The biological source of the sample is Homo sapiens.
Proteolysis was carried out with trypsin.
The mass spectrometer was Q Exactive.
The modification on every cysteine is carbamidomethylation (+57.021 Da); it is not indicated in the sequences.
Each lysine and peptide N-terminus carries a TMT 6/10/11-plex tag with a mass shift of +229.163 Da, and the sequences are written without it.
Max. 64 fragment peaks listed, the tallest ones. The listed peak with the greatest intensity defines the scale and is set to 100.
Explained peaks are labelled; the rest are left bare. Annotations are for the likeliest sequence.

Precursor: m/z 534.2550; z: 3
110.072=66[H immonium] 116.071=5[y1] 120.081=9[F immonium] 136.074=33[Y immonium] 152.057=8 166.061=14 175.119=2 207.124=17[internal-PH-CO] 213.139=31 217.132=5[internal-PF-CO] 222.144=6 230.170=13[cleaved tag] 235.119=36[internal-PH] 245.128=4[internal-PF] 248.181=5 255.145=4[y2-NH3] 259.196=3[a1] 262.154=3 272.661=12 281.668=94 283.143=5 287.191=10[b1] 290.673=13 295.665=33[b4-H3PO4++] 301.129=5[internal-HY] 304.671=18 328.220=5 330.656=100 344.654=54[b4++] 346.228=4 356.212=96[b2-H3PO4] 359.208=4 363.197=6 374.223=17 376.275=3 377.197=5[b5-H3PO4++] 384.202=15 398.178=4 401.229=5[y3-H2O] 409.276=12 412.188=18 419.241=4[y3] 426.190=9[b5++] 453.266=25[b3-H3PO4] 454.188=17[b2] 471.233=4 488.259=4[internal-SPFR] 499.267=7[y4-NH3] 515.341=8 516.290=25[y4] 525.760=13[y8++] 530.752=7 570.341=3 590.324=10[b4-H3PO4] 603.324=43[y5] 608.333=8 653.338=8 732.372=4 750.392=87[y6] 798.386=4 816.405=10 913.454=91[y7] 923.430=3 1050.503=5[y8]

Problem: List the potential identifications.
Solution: GS[+79.9663]PHYFSPFRP (prob. 0.99)